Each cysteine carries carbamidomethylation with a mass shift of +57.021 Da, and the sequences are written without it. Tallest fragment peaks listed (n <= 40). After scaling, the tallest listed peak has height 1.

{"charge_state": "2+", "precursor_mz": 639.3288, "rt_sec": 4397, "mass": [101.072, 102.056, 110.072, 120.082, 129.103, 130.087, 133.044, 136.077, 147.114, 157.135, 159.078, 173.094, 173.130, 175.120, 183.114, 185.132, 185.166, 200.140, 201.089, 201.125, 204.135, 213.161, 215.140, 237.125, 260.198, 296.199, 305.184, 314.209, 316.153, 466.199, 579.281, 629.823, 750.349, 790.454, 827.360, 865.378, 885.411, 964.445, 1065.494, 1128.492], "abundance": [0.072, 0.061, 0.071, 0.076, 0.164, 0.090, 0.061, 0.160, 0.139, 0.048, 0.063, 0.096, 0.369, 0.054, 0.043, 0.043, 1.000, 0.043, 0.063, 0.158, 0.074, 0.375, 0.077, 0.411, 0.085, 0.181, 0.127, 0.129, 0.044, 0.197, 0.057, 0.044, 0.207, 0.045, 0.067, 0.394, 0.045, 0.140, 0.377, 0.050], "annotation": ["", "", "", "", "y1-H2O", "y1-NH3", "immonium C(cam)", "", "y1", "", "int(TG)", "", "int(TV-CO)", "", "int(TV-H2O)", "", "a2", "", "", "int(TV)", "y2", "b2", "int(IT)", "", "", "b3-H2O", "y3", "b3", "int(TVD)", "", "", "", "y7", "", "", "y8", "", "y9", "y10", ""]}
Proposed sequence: VITVDGN(deam)ICTGK (prob. 99%)
PTMs: deamidation on N7
Theoretical neutral mass: 1276.6333 Da
Precursor mass error: +7.6 ppm
Intensity explained: 70%
Backbone bonds with an ion: 7 of 11
Organism: Homo sapiens
Neutral mass: 1276.643 Da

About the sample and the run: Species sampled: Homo sapiens. Experimental condition: method: Q Exactive, LC-MS/MS. Proteolysis: trypsin. Note that fragmentation was by HCD.